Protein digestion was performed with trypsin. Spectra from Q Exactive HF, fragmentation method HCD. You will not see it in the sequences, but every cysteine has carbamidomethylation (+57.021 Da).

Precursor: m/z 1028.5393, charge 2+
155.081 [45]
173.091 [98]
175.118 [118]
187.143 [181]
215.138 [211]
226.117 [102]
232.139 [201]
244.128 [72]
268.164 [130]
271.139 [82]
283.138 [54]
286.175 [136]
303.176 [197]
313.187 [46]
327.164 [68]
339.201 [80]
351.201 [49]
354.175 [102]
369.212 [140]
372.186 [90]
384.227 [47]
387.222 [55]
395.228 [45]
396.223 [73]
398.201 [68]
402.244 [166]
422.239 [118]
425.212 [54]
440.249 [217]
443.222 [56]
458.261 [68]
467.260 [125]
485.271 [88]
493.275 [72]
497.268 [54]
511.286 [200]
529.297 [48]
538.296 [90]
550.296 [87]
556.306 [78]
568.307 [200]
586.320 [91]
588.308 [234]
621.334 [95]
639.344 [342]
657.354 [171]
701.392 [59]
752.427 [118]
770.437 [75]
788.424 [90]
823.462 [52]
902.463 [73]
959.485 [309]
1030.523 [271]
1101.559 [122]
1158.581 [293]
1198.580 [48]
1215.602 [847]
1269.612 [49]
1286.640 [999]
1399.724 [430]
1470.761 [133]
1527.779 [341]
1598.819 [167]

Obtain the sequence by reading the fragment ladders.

Taking the precursor at m/z 1028.5393 with its charge of 2+, we get a neutral mass of 2055.064 Da.

y-ion series, C-terminus onward, starting at 19.018 (water plus a proton):
y1 175.118: +156.100 = R
y2 232.139: +57.021 = G
y3 303.176: +71.037 = A
y4 402.244: +99.068 = V
y ion 588.308: +186.064 = a gap (could be W, or A + D, or E + G, in either order)
y ion 701.392: +113.084 = L/I
y ion 788.424: +87.032 = S
y ion 902.463: +114.039 = N
y ion 959.485: +57.022 = G
y ion 1030.523: +71.038 = A
y ion 1101.559: +71.036 = A
y ion 1158.581: +57.022 = G
y ion 1215.602: +57.021 = G
y ion 1286.640: +71.038 = A
y ion 1399.724: +113.084 = L/I
y ion 1470.761: +71.037 = A
y ion 1527.779: +57.018 = G
y ion 1598.819: +71.040 = A
The whole peptide (MH+) lies 457.25 above the last y ion, matching an unassigned stretch

In the b series, reading runs from the N-terminus and begins at a proton (1.007):
b2 215.138: +214.131 = a gap (could be L/I + T, in either order)
b3 286.175: +71.037 = A
b4 387.222: +101.047 = T
b5 458.261: +71.039 = A
b6 529.297: +71.036 = A
b7 586.320: +57.023 = G
b8 657.354: +71.034 = A
b9 770.437: +113.083 = L/I

Putting the steps together: <gap 214.131>ATAAGALAGGAAGNSL<gap 186.064>VAGR. This is not a full sequence. Read L as L or I.

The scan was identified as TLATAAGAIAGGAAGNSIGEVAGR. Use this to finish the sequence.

214.131: TL, 214.132 by calculation
186.064: GE, 186.064 by calculation
Total: 2055.071 Da calculated, 2055.064 Da from the precursor.

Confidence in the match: 99%
Assigned peaks:
175.118,y1
232.139,y2
303.176,y3
402.244,y4
588.308,y6
701.392,y7
788.424,y8
902.463,y9
959.485,y10
1030.523,y11
1101.559,y12
1158.581,y13
1215.602,y14
1286.640,y15
1399.724,y16
1470.761,y17
1527.779,y18
1598.819,y19
215.138,b2
286.175,b3
387.222,b4
458.261,b5
529.297,b6
586.320,b7
657.354,b8
770.437,b9
1198.580,y14-NH3
1269.612,y15-NH3
268.164,b3-H2O
369.212,b4-H2O
440.249,b5-H2O
511.286,b6-H2O
568.307,b7-H2O
639.344,b8-H2O
752.427,b9-H2O
823.462,b10-H2O
187.143,a2
155.081,AT-H2O internal
173.091,AT internal
226.117,ATA-H2O internal
244.128,ATA internal
271.139,AAGA internal
313.187,AGAI internal
372.186,GNSI internal